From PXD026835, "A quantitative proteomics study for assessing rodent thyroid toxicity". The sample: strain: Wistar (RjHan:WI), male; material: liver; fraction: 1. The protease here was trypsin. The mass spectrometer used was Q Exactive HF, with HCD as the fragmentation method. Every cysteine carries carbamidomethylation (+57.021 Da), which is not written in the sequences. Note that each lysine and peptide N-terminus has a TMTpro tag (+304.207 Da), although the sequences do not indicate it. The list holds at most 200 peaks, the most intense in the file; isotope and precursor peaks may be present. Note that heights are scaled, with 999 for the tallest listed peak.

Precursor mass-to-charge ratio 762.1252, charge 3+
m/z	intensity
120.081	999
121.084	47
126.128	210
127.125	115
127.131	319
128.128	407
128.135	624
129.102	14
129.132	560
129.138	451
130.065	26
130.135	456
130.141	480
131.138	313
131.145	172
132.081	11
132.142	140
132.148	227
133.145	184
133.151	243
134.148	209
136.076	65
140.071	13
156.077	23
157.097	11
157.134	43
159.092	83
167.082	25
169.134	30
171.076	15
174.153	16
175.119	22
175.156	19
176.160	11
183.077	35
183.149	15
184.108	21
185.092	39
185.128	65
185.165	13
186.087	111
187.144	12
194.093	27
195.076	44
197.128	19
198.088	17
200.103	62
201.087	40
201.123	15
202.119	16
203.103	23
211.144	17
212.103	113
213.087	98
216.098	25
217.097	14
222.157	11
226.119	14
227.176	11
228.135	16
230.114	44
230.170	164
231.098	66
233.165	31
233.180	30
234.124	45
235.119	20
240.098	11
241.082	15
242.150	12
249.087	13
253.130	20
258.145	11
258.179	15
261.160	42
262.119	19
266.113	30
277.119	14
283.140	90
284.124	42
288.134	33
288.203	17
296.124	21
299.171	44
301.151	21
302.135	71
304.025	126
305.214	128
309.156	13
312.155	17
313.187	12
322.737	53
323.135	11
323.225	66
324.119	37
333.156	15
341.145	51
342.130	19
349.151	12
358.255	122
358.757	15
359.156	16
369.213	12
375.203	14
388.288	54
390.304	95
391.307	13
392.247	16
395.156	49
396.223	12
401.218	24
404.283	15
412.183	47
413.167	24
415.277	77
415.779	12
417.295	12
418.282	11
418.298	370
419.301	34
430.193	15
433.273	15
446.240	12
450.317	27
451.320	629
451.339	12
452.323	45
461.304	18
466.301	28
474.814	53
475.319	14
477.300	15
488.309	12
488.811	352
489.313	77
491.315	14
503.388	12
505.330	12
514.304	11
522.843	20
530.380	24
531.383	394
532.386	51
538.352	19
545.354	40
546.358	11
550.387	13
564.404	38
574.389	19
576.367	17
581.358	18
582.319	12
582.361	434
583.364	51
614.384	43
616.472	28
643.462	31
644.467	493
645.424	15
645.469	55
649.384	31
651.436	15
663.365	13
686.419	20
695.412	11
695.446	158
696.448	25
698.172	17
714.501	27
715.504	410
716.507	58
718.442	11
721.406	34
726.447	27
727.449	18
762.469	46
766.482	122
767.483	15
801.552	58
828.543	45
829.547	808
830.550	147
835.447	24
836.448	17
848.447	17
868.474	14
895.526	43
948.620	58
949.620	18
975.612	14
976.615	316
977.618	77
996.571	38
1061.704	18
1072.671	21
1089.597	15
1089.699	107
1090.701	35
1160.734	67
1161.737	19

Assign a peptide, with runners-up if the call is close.
ILLANFLAQTEALMK
Confidence: 99%
Other contenders: none

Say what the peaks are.
- immonium F, 120.081
- b5, 829.547
- y1, 451.320
- tag reporter, 128.135
- tag reporter, 129.132
- b3, 644.467
- tag reporter, 130.141
- tag reporter, 130.135
- tag reporter, 129.138
- y2, 582.361
- b4, 715.504
- tag reporter, 128.128
- b2, 531.383
- b1, 418.298
- tag reporter, 127.131
- b6, 976.615
- tag reporter, 131.138
- tag reporter, 133.151
- tag reporter, 132.148
- tag reporter, 126.128
- tag reporter, 134.148
- tag reporter, 133.145
- tag reporter, 131.145
- y3, 695.446
- b5 isotope, 830.550
- tag reporter, 132.142
- tag ion, 305.214
- y4, 766.482
- tag reporter, 127.125
- int. QT-H2O, 212.103
- int. AN, 186.087
- b7, 1089.699
- int. TE-H2O, 213.087
- a1, 390.304
- int. AQT-H2O, 283.140
- b6 isotope, 977.618
- int. TEA, 302.135
- b8, 1160.734
- int. TE, 231.098
- int. LA, 185.128
- int. AQ, 200.103
- a5, 801.552
- a6, 948.620
- b4 isotope, 716.507
- b3 isotope, 645.469
- y2 isotope, 583.364
- int. QTE-H2O, 341.145
- b2 isotope, 532.386
- immonium F isotope, 121.084
- y1 isotope, 452.323
- int. NF-CO, 234.124
- int. QT, 230.114
- int. LAN, 299.171
- int. LA-CO, 157.134
- y5, 895.526
- int. TEA-H2O, 284.124
- int. FL, 261.160
- int. EA, 201.087
- y6, 996.571
- int. EA-H2O, 183.077
- b7 isotope, 1090.701
- b1 isotope, 419.301
- int. FL-CO, 233.165
- a3, 616.472
- y3 isotope, 696.448
- int. TE-CO, 203.103
- b7-NH3, 1072.671
- int. AQT, 301.151
- b8 isotope, 1161.737
- int. NF, 262.119
- a7, 1061.704
- a6 isotope, 949.620
- int. QTE, 359.156
- int. QT-CO, 202.119
- int. ANF, 333.156
- int. AQTE, 430.193
- y4 isotope, 767.483
- int. NFL, 375.203
- a1 isotope, 391.307
- int. LANF, 446.240
- a2, 503.388
- int. LAQ, 313.187
- int. LL, 227.176

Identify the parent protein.
Glucose-6-phosphate isomerase (Gpi, Q6P6V0), residues 424 to 438.

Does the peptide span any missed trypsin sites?
No missed sites.

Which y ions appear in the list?
y1, y2, y3, y4, y5 and y6.